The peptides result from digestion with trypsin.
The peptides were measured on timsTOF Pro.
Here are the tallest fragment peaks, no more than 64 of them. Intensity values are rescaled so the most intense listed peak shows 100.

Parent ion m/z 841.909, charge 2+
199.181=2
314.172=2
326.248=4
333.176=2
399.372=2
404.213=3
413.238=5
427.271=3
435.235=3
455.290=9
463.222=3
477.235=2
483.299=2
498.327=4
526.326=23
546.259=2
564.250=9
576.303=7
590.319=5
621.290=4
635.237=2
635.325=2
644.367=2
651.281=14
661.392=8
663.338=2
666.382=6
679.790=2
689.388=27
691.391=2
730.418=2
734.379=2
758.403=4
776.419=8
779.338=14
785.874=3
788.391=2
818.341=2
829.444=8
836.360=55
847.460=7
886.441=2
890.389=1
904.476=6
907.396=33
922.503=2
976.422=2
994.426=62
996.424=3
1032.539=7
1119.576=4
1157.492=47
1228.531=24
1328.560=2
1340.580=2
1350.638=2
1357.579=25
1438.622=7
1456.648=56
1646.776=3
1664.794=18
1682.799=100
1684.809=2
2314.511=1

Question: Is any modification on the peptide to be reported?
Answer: Yes. Modification entry: carbamidomethylation on C12.

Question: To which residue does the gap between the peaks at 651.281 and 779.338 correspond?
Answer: The two peaks differ by 128.057; this matches glutamine (Q), residue mass 128.059.

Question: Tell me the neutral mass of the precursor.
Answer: It is 1681.803 Da, since (m/z − 1.00728) × 2 gives that value.

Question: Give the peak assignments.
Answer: y3 = 333.176, y4 = 404.213, y5 = 564.250, y6 = 651.281, y7 = 779.338, y8 = 836.360, y9 = 907.396, y10 = 994.426, y11 = 1157.492, y12 = 1228.531, y13 = 1357.579, y14 = 1456.648, b3 = 326.248, b4 = 455.290, b5 = 526.326, b6 = 689.388, b7 = 776.419, b8 = 847.460, b9 = 904.476, b10 = 1032.539, b11 = 1119.576, b13 = 1350.638, y8-H2O = 818.341, y10-H2O = 976.422, y14-H2O = 1438.622, b7-H2O = 758.403, b8-H2O = 829.444, a2 = 199.181, a5 = 498.327, a6 = 661.392, int(IVEA) = 413.238, int(VEAY) = 463.222

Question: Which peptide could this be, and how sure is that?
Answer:
1. LIVEAYSAGQSC[Carbamidomethyl]AADK | 0.99

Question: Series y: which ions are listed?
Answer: y3, y4, y5, y6, y7, y8, y9, y10, y11, y12, y13 and y14.